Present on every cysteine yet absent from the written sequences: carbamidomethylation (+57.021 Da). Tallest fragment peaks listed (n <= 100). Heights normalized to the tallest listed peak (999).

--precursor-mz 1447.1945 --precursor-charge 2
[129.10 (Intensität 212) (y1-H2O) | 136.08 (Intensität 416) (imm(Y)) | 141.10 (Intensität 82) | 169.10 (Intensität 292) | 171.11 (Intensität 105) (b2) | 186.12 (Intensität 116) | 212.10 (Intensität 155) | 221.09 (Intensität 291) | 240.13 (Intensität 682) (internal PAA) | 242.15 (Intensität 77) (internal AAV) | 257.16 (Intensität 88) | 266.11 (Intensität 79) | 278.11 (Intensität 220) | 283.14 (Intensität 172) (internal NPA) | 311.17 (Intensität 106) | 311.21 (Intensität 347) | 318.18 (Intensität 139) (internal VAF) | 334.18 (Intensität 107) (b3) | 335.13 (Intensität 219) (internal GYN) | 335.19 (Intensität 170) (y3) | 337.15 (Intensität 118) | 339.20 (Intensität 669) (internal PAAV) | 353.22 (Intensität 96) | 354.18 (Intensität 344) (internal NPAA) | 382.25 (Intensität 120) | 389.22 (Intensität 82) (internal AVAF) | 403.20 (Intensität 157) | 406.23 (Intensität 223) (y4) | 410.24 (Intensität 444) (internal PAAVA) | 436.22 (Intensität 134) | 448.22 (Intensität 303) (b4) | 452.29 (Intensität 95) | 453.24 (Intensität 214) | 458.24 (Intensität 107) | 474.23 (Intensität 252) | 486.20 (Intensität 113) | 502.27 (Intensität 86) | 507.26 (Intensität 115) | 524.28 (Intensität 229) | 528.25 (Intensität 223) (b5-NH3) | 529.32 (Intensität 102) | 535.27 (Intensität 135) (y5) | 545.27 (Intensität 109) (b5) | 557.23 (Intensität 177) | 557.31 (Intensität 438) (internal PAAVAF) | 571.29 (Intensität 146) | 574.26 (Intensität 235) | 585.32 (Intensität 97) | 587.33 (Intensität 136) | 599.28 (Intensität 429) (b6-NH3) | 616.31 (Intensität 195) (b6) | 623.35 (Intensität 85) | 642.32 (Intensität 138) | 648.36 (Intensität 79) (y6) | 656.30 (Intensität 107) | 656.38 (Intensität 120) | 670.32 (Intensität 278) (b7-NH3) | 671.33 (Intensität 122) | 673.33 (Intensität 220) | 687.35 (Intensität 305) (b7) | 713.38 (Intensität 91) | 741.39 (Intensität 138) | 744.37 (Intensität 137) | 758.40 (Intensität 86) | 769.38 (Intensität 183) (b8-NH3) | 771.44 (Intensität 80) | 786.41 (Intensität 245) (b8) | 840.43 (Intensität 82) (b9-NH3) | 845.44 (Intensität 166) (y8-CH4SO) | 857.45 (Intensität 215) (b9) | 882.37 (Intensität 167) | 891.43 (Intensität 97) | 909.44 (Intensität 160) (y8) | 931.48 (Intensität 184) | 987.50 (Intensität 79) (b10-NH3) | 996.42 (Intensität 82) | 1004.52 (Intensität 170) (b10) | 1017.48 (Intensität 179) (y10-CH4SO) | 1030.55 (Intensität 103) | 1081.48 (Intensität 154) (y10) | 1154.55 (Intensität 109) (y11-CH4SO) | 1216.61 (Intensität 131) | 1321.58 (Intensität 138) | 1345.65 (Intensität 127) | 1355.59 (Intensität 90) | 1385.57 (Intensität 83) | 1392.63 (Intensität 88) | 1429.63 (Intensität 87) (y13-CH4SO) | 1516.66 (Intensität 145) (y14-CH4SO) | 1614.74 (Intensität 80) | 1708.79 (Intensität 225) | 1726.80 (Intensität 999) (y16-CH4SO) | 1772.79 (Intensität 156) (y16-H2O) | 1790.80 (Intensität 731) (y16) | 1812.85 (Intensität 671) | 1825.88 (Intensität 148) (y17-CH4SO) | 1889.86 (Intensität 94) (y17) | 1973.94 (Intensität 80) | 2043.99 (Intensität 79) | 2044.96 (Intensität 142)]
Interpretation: IGYNPAAVAFVPISGW[Dioxidation]HGDNM[Oxidation]LEASTK, 80%
Observed mass: 2892.374 Da

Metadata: Species in the dataset: Spodoptera frugiperda and Trichoplusia ni. enzyme=trypsin. Fragment peaks have been charge-reduced to 1+ wherever their charge could be determined.